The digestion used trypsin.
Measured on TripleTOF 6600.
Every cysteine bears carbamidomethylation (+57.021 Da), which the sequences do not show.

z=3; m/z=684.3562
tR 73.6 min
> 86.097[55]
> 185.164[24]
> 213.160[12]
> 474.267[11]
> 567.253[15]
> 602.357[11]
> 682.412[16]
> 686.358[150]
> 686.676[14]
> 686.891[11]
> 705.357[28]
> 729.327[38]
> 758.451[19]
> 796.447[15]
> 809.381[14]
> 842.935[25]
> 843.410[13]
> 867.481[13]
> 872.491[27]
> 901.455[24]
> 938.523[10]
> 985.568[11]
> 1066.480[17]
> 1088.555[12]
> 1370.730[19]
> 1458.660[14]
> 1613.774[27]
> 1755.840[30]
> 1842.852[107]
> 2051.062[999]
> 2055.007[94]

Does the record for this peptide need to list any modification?
The answer is no.

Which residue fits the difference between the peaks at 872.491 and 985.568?
The gap is 113.077, which matches leucine or isoleucine (L/I), residue mass 113.084.

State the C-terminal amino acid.
It is arginine (R).

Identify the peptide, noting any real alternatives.
ASAHAEIEQELNGVKDALR [confident]

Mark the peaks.
86.097 is immonium L/I | 474.267 is y4 | 567.253 is b6 | 602.357 is y5 | 686.358 is y12(2+) | 758.451 is y7 | 809.381 is b8 | 842.935 is y15(2+) | 872.491 is y8 | 985.568 is y9 | 1066.480 is b10